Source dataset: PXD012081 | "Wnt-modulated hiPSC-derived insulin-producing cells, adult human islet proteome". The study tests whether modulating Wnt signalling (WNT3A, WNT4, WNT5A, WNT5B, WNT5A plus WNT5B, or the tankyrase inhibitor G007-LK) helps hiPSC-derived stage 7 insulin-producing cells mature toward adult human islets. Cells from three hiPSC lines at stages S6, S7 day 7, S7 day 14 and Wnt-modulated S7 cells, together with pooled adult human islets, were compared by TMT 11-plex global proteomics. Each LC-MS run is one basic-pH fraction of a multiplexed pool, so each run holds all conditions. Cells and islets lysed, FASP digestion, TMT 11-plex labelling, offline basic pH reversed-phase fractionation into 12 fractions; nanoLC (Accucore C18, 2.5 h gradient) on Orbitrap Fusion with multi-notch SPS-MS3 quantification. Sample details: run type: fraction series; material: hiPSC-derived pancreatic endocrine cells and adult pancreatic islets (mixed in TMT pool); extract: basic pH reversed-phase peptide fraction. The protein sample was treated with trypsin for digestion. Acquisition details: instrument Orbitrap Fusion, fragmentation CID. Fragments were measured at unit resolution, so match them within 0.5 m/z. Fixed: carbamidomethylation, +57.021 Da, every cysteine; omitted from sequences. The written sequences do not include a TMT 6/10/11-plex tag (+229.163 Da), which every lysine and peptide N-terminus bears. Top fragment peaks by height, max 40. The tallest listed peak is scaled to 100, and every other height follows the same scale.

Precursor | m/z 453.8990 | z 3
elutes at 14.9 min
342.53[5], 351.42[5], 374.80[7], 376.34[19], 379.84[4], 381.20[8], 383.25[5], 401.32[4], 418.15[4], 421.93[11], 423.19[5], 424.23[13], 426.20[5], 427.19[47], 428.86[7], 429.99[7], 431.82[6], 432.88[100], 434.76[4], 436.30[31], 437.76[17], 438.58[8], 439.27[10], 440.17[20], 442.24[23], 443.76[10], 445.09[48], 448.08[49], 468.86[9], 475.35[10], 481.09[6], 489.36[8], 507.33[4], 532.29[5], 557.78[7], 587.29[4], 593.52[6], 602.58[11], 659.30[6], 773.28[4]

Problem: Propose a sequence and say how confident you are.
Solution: VCLGNM(+15.99)GHAR
Confidence: confident, 99%
Competing matches: none found

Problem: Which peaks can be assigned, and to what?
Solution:
- 448.08: p-18^3+
- 436.30: y8^2+
- 440.17: y4
- 602.58: b3
- 593.52: b9^2+
- 659.30: b4
- 351.42: y6^2+
- 383.25: y3
- 587.29: y5
- 379.84: y7^2+

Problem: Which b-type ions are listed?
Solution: b3, b4 and b9.